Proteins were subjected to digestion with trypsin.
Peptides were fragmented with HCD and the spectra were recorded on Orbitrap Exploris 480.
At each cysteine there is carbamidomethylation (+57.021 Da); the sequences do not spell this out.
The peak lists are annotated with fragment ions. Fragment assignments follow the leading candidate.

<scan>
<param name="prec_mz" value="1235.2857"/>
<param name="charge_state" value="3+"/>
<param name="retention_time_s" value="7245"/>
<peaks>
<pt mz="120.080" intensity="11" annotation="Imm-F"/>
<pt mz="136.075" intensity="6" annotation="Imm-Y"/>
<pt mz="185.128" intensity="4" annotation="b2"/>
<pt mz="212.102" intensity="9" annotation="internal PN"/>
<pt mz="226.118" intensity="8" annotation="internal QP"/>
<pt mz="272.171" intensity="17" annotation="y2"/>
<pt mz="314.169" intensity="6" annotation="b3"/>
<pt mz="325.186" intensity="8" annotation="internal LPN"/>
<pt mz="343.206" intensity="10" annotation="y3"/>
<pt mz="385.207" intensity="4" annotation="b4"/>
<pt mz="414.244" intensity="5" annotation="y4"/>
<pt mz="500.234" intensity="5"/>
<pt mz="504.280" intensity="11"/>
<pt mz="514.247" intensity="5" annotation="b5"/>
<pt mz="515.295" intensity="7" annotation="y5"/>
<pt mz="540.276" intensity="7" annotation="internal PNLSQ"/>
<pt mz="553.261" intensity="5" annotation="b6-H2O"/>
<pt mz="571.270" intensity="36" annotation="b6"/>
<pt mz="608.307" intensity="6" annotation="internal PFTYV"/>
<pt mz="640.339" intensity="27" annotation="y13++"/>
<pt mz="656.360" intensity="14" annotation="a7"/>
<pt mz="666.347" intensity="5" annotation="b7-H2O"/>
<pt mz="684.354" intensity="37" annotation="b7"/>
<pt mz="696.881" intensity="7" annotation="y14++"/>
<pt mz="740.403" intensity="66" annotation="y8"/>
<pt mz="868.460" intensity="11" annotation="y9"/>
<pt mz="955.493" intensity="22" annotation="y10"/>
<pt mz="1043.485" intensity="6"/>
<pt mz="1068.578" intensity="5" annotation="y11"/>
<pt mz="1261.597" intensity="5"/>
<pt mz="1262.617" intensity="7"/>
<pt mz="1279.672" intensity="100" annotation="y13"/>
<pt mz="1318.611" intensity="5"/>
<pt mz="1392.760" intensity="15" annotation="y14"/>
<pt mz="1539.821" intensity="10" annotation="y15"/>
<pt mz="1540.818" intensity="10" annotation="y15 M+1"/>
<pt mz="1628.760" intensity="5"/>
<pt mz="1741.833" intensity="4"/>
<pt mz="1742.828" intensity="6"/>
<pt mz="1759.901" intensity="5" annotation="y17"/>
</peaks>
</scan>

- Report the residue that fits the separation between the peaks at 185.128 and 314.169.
  With a residue mass of 129.043, glutamate (E) matches the gap of 129.041.

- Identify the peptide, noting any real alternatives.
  {"AIEAEGIPFTYVSSNFFAGYFLPNLSQPGATAAPR": 0.99}

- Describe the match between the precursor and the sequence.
  The error is -0.2 ppm, given a calculated m/z of 1235.2859.